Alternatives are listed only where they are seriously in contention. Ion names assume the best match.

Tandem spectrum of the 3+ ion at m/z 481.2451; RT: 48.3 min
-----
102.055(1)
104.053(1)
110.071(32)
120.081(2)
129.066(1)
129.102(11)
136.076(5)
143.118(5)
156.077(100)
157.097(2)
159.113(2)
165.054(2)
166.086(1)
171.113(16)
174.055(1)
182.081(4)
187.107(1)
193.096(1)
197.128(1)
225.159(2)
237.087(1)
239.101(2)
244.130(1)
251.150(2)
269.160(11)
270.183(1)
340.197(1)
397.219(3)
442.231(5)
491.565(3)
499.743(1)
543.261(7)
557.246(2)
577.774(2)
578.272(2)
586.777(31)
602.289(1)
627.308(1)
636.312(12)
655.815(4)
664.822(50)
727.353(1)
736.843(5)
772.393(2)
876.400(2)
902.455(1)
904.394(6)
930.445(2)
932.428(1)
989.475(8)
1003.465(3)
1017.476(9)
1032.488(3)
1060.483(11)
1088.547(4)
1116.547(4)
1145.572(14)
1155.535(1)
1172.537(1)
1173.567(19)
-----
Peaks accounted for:
mz,ion
110.071,imm H
129.066,GA internal
129.102,GV-CO internal
143.118,a2
156.077,y1
157.097,GV internal
159.113,VS-CO internal
171.113,b2
187.107,VS internal
244.130,GVS internal
251.150,y2-H2O
269.160,y2
270.183,b3
340.197,y3
397.219,y4
442.231,y8^2
499.743,y9^2
543.261,y10^2
557.246,y5
577.774,y11-H2O^2
578.272,y11-H2O^2 iso1
586.777,y11^2
627.308,y12-H2O^2
636.312,y12^2
655.815,y13-H2O^2
664.822,y13^2
727.353,y7
772.393,b8
1145.572,a12
1172.537,y11
1173.567,b12
Best match: IGVSSDRGLC(cam)GAIH
Confidence in the match: secure, 99%
Mods: carbamidomethylation on C10
Elemental formula: C59H100N20O20S
Error: -0.6 ppm
Intensity explained: 79%
Bond coverage: 13 of 13
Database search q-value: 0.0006
Protein: ATP synthase F(1) complex subunit gamma, mitochondrial (ATP5F1C, P36542)
Position in protein: 94-107
Species: Homo sapiens
Cleavage: one end was not made by the enzyme
Residues whose order the peaks leave open: none

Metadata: The sample material stems from Homo sapiens. Experimental condition: material: prefrontal cortex, sarkosyl-insoluble filament extract; clinical group: FTLD-TDP type C; extract: sarkosyl-insoluble, chymotrypsin digest; fraction: 4. Enzyme: chymotrypsin. Which instrument and fragmentation? Q Exactive Plus and HCD.